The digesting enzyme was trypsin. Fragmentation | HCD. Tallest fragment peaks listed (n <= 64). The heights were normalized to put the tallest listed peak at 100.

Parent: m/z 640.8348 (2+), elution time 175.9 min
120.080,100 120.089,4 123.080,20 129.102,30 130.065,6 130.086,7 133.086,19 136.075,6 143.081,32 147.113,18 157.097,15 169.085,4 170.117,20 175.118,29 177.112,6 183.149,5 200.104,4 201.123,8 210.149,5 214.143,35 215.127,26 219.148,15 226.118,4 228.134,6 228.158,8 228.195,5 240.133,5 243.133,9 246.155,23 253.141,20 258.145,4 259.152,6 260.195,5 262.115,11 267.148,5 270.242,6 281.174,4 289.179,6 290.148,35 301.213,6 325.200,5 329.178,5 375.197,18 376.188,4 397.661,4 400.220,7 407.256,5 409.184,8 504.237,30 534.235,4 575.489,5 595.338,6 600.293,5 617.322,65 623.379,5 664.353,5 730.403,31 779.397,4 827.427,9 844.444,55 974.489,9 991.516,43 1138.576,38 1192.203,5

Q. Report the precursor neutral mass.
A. Take the m/z, subtract 1.00728, multiply what remains by 2, and you get 1279.655 Da.

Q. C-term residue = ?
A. R, arginine.

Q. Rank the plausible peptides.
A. [Carbamyl]-VFFNILEEAR
Estimated confidence: confident, 99%

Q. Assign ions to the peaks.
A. immonium F (120.080); b1 (143.081); y1 (175.118); internal NI (228.134); internal LE (243.133); y2 (246.155); internal FN (262.115); b2 (290.148); y3 (375.197); internal FFN (409.184); y4 (504.237); b4-NH3 (534.235); y5-NH3 (600.293); y5 (617.322); y6 (730.403); y7-NH3 (827.427); y7 (844.444); y8-NH3 (974.489); y8 (991.516); y9 (1138.576)

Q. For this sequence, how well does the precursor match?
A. The theoretical value, m/z 640.8353, yields a relative error of -0.8 ppm.

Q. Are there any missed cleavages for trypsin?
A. No.